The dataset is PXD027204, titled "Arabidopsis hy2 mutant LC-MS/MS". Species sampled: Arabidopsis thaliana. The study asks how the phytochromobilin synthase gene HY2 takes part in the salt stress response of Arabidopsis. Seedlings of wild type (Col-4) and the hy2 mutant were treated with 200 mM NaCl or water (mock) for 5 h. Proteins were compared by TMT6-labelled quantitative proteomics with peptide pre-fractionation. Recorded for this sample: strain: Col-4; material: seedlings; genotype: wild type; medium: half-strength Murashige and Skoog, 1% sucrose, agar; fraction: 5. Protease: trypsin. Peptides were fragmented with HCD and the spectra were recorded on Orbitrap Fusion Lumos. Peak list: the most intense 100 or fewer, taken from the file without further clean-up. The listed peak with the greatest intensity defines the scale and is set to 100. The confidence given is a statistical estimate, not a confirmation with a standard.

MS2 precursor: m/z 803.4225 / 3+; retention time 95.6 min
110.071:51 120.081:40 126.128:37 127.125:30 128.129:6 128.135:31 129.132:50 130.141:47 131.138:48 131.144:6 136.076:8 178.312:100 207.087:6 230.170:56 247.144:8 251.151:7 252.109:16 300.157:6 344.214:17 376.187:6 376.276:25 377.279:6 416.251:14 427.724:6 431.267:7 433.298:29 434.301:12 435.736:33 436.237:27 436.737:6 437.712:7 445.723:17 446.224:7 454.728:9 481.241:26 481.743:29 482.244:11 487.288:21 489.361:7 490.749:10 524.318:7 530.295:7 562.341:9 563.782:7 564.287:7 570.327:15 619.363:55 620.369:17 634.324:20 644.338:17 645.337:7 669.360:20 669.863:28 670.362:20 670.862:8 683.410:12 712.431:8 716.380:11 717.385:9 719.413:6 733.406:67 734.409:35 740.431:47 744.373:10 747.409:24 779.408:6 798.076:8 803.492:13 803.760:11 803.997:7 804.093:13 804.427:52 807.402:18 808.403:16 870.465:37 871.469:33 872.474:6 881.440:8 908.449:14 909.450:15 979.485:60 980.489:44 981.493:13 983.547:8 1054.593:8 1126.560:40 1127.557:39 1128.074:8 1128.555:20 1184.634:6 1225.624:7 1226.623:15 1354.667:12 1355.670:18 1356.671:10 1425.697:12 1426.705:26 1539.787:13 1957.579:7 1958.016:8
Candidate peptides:
- [+229.1629]-NWNYTAFVEAIHNGEGK[+229.1629], probability 99%
Precursor mass error: +5.4 ppm | Explained intensity: 64% | Backbone bonds with an ion: 16 of 16 | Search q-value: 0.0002 | Measured neutral mass: 2407.246 Da
Assigned peaks:
H immonium: 110.071
F immonium: 120.081
reporter ion: 126.128
reporter ion: 127.125
reporter ion: 128.129
reporter ion: 128.135
reporter ion: 129.132
reporter ion: 130.141
reporter ion: 131.138
reporter ion: 131.144
Y immonium: 136.076
whole tag: 230.170
int FV: 247.144
int IH: 251.151
int HN: 252.109
int VEA: 300.157
b1: 344.214
int FVE: 376.187
y1: 376.276
y1 isotope: 377.279
y2: 433.298
y2 isotope: 434.301
y6 2+: 435.736
y6 2+ isotope: 436.237
y6 2+ 2nd isotope: 436.737
b2: 530.295
y3: 562.341
y4: 619.363
y4 isotope: 620.369
b3: 644.338
b3 isotope: 645.337
y5-NH3: 716.380
y5-NH3 isotope: 717.385
y5: 733.406
y5 isotope: 734.409
a4: 779.408
b4: 807.402
b4 isotope: 808.403
y6: 870.465
y6 isotope: 871.469
y6 2nd isotope: 872.474
b5: 908.449
b5 isotope: 909.450
b6: 979.485
b6 isotope: 980.489
b6 2nd isotope: 981.493
y7: 983.547
y8: 1054.593
b7: 1126.560
b7 isotope: 1127.557
b7 2nd isotope: 1128.555
b8: 1225.624
b9: 1354.667
b9 isotope: 1355.670
b9 2nd isotope: 1356.671
b10: 1425.697